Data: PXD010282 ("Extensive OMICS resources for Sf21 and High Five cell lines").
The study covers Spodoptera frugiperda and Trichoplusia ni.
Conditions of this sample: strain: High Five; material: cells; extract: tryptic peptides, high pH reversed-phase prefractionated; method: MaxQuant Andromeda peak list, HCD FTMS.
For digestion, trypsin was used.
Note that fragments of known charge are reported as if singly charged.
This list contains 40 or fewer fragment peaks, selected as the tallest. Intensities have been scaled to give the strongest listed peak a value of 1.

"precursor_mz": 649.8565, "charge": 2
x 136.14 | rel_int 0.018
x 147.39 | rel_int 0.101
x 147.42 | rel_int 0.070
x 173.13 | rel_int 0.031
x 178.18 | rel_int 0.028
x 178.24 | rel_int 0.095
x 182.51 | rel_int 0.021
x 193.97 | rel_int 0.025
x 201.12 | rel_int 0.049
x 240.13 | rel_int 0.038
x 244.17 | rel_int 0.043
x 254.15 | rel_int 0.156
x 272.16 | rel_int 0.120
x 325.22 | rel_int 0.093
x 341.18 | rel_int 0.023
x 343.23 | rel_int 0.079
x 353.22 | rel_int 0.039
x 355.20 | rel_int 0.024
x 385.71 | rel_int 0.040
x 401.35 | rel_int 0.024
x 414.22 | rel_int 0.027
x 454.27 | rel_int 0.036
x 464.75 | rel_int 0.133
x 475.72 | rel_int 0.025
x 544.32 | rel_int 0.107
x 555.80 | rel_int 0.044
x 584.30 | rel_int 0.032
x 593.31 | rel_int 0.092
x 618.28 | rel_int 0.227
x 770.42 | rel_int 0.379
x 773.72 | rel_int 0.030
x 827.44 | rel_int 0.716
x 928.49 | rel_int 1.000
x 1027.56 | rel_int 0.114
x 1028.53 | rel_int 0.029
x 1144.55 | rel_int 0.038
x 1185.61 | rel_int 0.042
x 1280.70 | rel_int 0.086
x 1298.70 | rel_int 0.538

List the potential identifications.
#1 IGTVTGPEGSRPK, 99%

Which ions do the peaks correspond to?
  244.17 y2
  544.32 y5
  770.42 y7
  385.71 y7^2+
  827.44 y8
  414.22 y8^2+
  928.49 y9
  464.75 y9^2+
  1027.56 y10
  593.31 y12^2+
  272.16 b3
  555.80 y11-H2O^2+
  254.15 b3-H2O
  353.22 b4-H2O
  454.27 b5-H2O
  1298.70 p
  173.13 int(TV-CO)
  201.12 int(TV)
  355.20 int(VTGP)

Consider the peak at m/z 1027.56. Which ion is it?
The peak at m/z 1027.56 is assigned to y10, which represents the last 10 residues (VTGPEGSRPK), charge 1+.

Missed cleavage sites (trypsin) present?
No site was missed.

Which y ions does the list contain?
y2, y5, y7, y8, y9, y10 and y12.

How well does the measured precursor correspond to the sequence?
Calculated m/z 649.8568 implies an error of -0.4 ppm.